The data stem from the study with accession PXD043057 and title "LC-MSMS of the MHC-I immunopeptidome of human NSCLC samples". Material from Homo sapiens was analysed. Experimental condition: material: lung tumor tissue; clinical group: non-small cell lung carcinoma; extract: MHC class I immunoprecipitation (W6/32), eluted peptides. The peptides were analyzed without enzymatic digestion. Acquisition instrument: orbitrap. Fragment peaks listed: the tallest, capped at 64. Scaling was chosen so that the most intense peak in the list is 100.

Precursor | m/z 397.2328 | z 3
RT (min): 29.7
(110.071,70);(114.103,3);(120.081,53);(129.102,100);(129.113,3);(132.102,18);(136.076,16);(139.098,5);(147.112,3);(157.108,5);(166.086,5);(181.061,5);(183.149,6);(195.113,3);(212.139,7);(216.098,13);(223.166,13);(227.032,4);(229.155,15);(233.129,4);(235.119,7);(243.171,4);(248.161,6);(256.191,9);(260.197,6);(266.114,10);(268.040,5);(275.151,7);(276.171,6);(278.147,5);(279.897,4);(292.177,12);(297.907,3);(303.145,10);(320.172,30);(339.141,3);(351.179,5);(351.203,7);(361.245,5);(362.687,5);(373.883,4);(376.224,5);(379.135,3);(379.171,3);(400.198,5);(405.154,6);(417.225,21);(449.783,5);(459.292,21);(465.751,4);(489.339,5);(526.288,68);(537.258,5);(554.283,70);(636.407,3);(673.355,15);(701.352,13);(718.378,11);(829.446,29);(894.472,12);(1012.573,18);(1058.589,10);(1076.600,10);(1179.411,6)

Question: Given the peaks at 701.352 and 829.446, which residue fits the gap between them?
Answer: The residue mass of lysine (K) is 128.095, which matches the gap of 128.094.

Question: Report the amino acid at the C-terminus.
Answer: L/I = leucine or isoleucine.

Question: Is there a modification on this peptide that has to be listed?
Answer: No, none to report.

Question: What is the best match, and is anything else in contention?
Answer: RYPHFKTKI (prob. 99%)

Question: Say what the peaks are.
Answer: 110.071 = immonium H, 120.081 = immonium F, 129.113 = a1, 132.102 = y1, 136.076 = immonium Y, 235.119 = int(PH), 243.171 = y2-NH3, 260.197 = y2, 276.171 = int(FK), 292.177 = a2, 303.145 = b2-NH3, 320.172 = b2, 351.179 = b5²⁺, 361.245 = y3, 400.198 = b3-NH3, 417.225 = b3, 465.751 = b7²⁺, 489.339 = y4, 526.288 = a4, 537.258 = b4-NH3, 554.283 = b4, 636.407 = y5, 673.355 = a5, 701.352 = b5, 829.446 = b6, 1058.589 = b8